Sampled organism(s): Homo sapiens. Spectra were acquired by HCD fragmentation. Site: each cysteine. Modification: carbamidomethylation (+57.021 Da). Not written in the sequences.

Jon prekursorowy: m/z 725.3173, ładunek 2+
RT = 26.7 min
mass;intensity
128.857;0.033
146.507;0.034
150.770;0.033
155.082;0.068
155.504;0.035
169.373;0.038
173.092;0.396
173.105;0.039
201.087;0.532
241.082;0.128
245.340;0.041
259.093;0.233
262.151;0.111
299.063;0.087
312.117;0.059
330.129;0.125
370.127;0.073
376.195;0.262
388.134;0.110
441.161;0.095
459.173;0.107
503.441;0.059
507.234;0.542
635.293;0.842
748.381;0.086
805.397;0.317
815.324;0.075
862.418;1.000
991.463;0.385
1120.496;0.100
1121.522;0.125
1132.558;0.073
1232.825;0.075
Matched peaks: y2 +SR = 262.151, y3 +N = 376.195, y4 +M = 507.234, y5 +Q = 635.293, y6 +I = 748.381, y7 +G = 805.397, y8 +G = 862.418, y9 +E = 991.463, y10 +E = 1120.496, b2 +AE = 201.087, b3 +E = 330.129, b4 +E = 459.173, b3-18 = 312.117, b4-18 = 441.161, a2 = 173.092, int(EE-18) = 241.082, int(EE) = 259.093, int(EEE-18) = 370.127, int(EEE) = 388.134
Best match: AEEEEGGIQMNSR
Confidence: 99%
Runners-up: none
Mods: none | Elemental formula: C56H92N18O25S | Intensity explained: 87% | Source protein: Folliculin (FLCN, Q8NFG4) | Location: 45-57 | Protein's organism: Homo sapiens | Stretches of unproven order: A1-E2, S12-R13